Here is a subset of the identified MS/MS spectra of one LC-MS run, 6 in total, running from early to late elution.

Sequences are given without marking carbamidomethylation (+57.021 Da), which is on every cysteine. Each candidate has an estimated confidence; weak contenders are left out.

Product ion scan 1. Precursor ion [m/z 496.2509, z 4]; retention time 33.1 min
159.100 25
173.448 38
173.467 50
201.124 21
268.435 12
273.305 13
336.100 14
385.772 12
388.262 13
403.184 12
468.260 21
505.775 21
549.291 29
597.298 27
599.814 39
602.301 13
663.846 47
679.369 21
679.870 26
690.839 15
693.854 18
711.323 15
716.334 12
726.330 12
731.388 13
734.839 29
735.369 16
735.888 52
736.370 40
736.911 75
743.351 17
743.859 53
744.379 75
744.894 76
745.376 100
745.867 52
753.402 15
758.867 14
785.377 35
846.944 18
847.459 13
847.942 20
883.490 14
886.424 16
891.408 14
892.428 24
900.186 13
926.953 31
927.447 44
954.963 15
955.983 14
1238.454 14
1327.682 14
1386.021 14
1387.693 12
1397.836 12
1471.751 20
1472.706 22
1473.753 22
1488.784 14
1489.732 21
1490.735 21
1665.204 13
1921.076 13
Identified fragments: y5 at 602.301, z7 at 785.377, z8 +T at 886.424, z13++ at 693.854, c4 at 468.260, c5 +E at 597.298, c6 +R at 753.402, c9++ +VAS at 505.775, c10++ +S at 549.291, c11++ +T at 599.814, c12++ +Q at 663.846, c16++ at 846.944, c17++ +C at 926.953, c17++ isotope at 927.447
Candidate sequences:
1) LAEHERVASSTQAPPTCK: near certain

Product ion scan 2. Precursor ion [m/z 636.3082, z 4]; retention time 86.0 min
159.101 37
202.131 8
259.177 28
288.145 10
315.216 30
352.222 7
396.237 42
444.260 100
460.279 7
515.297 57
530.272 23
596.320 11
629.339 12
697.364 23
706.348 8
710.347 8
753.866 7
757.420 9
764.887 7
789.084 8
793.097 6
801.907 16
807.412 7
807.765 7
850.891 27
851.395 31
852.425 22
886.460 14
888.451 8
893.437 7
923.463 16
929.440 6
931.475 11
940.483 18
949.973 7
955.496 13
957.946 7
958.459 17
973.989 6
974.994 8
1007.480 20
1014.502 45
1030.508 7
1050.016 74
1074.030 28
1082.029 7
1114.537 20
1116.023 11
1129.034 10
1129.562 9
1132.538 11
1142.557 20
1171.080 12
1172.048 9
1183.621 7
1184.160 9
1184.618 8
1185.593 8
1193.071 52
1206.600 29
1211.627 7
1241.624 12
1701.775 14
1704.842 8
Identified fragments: z1 +R at 159.101, z2 +E at 288.145, z4 +LE at 530.272, z5 +V at 629.339, z13++ at 706.348, z16++ +DSS at 850.891, c11 at 1132.538, c14++ +SLS at 710.347, c15++ +S at 753.866, c18++ +YTS at 929.440, c19++ +G at 957.946, c20++ +V at 1007.480, c23++ +LEE at 1193.071, z16++ isotope at 851.395
Candidate sequences:
1) SVGSHTTRDSSSLSSYTSGVLEER: very likely

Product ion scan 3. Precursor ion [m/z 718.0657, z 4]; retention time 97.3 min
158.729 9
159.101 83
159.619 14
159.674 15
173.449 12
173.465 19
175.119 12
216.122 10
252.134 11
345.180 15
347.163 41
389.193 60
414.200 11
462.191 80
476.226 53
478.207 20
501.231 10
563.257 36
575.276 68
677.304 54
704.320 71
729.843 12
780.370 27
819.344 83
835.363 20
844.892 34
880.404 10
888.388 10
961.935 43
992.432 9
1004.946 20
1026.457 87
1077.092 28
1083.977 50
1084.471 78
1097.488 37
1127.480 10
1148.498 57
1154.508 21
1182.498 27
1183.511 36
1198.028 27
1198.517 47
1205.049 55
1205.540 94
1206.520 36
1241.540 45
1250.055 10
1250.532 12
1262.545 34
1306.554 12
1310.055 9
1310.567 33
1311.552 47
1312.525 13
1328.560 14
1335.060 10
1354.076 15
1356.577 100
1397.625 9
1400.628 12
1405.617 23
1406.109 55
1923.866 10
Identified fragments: y1 +R at 175.119, y4 +DMG at 478.207, y7 +DEL at 835.363, y10 +AYE at 1198.517, z1 +R at 159.101, z2 +G at 216.122, z3 +M at 347.163, z4 +D at 462.191, z5 +L at 575.276, z6 +E at 704.320, z7 +D at 819.344, z10 +AYE at 1182.498, z11 +E at 1311.552, z19++ at 1097.488, z20++ +N at 1154.508, z21++ +S at 1198.028, z22++ +S at 1241.540, z23++ +H at 1310.055, c2 +FS at 252.134, c3 +H at 389.193, c4 +S at 476.226, c5 +S at 563.257, c6 +N at 677.304, c8 +NP at 888.388, c13++ at 729.843, c14++ +T at 780.370, c15++ +E at 844.892, c16++ +A at 880.404, c17++ +Y at 961.935, c18++ +E at 1026.457, c19++ +D at 1083.977, c20++ +E at 1148.498, c21++ +L at 1205.049, c22++ +D at 1262.545, c24++ +MG at 1356.577, c19++ isotope at 1084.471, z10 isotope at 1183.511
Candidate sequences:
1) FSHSSNNPRDDIATEAYEDELDMGR: near certain

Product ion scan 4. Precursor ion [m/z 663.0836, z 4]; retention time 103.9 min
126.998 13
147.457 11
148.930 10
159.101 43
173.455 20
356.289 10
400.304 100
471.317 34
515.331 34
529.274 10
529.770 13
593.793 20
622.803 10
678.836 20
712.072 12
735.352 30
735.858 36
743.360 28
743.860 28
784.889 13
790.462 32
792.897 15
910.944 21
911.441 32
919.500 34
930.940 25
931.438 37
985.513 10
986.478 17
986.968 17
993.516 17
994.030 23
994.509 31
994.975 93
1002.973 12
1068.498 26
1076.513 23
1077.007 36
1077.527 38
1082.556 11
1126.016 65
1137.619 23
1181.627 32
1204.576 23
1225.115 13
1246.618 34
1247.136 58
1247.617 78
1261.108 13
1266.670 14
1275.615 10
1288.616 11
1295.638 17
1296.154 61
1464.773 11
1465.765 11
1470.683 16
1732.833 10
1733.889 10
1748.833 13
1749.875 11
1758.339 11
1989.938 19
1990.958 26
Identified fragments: z1 +R at 159.101, z9++ at 529.274, z10++ +E at 593.793, z13++ +EPG at 735.352, z14++ +V at 784.889, z16++ +EY at 930.940, z17++ +Q at 994.975, z18++ +F at 1068.498, z19++ +D at 1126.016, c3 +LIR at 400.304, c4 +D at 515.331, c6 +FQ at 790.462, c7 +E at 919.500, c8 +Y at 1082.556, c9 +V at 1181.627, c12 +EPG at 1464.773, c21++ at 1246.618, z15+H at 1732.833, z17+H at 1989.938, z13++ isotope at 735.858, z16++ isotope at 931.438, c12 isotope at 1465.765, z17+H isotope at 1990.958
Candidate sequences:
1) LIRDFQEYVEPGEDFPASPQRR: very likely

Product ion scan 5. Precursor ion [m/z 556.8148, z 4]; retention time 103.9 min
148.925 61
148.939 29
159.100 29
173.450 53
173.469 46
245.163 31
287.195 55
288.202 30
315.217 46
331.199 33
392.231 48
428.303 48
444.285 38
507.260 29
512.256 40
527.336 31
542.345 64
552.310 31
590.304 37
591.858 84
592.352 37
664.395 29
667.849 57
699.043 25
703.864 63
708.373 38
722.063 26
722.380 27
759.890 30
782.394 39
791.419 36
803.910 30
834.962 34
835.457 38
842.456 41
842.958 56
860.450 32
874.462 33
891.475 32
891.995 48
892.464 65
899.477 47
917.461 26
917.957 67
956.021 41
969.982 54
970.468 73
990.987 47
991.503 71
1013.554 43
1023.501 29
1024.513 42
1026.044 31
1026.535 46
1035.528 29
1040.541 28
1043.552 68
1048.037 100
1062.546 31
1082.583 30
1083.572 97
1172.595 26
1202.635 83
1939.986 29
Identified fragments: z3 +ALK at 315.217, z4 +L at 428.303, z5 +N at 542.345, z9++ at 527.336, z10++ +E at 591.858, z15++ at 891.475, c3 +LAE at 331.199, c4 +L at 444.285, c9 at 1043.552, c10 +E at 1172.595, c14++ at 842.456, c15++ +N at 899.477, c16++ +L at 956.021, c14++ isotope at 842.958
Candidate sequences:
1) LAELEGRQEELLRENLALK: very likely

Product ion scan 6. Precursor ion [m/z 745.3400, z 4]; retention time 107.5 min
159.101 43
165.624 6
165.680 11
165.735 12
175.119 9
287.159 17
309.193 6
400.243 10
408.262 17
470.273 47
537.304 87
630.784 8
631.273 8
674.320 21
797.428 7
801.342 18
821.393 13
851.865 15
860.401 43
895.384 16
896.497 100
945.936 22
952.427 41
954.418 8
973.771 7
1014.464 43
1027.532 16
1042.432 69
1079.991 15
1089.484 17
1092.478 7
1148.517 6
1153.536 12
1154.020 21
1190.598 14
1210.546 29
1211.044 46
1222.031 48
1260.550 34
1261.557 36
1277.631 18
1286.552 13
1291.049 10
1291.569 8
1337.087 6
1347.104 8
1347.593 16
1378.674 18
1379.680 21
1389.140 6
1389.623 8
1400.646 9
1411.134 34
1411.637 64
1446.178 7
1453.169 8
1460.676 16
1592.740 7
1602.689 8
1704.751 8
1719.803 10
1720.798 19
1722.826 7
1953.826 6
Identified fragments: y1 +R at 175.119, z1 +R at 159.101, z2 +Q at 287.159, z3 +I at 400.243, z5 +NC at 674.320, z6 +F at 821.393, z7 +M at 952.427, z8 +H at 1089.484, z10 +NG at 1260.550, z10++ at 630.784, z13++ +DPE at 801.342, z14++ +T at 851.865, z15++ +S at 895.384, z17++ +MY at 1042.432, z20++ +YPV at 1222.031, z21++ +E at 1286.552, c2 +YK at 309.193, c3 +V at 408.262, c4 +E at 537.304, c6 +YP at 797.428, c7 +V at 896.497, c8 +M at 1027.532, c9 +Y at 1190.598, c10 +S at 1277.631, c11 +T at 1378.674, c14 +DPE at 1719.803, c14++ at 860.401, c16++ +NG at 945.936, c17++ +H at 1014.464, c18++ +M at 1079.991, c19++ +F at 1153.536, c20++ +N at 1210.546, c22++ +CI at 1347.104, c23++ +Q at 1411.134, z10+H at 1261.557, z13+H at 1602.689, z16+H at 1953.826, c20++ isotope at 1211.044, c11 isotope at 1379.680, c23++ isotope at 1411.637, c14 isotope at 1720.798
Candidate sequences:
1) YKVEYPVMYSTDPENGHMFNCIQR: near certain

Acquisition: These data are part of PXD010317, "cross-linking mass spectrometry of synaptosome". Source organism: Mus musculus. Experimental condition: run type: fraction series; strain: C57BL/6; material: cerebellum; extract: synaptosome fraction; treatment: DSSO cross-linking; fraction: SCX fraction 19. The proteins underwent trypsin digestion. Recorded with ETD fragmentation (instrument: LTQ Orbitrap Elite).